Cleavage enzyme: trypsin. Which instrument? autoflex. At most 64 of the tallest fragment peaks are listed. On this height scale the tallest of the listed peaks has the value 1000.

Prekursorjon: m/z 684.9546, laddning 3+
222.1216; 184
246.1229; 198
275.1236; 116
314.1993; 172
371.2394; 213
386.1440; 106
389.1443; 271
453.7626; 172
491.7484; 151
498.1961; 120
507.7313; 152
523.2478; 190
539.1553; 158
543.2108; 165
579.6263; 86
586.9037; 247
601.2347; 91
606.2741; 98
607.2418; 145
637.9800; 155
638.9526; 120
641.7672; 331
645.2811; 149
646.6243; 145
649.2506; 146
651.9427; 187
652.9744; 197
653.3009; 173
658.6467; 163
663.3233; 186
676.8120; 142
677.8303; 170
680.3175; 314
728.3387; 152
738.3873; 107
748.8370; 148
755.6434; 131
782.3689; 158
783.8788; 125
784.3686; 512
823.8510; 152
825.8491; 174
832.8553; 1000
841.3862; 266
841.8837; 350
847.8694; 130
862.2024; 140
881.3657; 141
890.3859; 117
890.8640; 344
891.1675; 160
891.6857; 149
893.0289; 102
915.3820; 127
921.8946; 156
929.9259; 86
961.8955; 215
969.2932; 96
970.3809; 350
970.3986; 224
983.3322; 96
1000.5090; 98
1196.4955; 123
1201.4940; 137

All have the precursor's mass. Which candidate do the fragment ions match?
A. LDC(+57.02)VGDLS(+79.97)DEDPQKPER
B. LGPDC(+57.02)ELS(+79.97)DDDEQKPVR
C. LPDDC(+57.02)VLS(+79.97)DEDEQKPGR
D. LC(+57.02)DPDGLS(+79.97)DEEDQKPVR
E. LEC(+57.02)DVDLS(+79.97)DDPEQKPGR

Answer: D
How many b and y ions match? 3 for A, 3 for B, 2 for C, 9 for D and 2 for E.

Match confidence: 0.99
Explained peaks:
246.1229	a2
314.1993	y5++
371.2394	y3
389.1443	b3
491.7484	y8-H2O++
601.2347	b5
641.7672	y10++
677.8303	y12-H3PO4++
783.8788	y14-H3PO4++
823.8510	y14-H2O++
832.8553	y14++
841.3862	y15-H3PO4++
841.8837	y15-H3PO4++ iso1
881.3657	y15-H2O++
890.3859	y15++
961.8955	y16-NH3++
970.3986	y16++
1000.5090	y8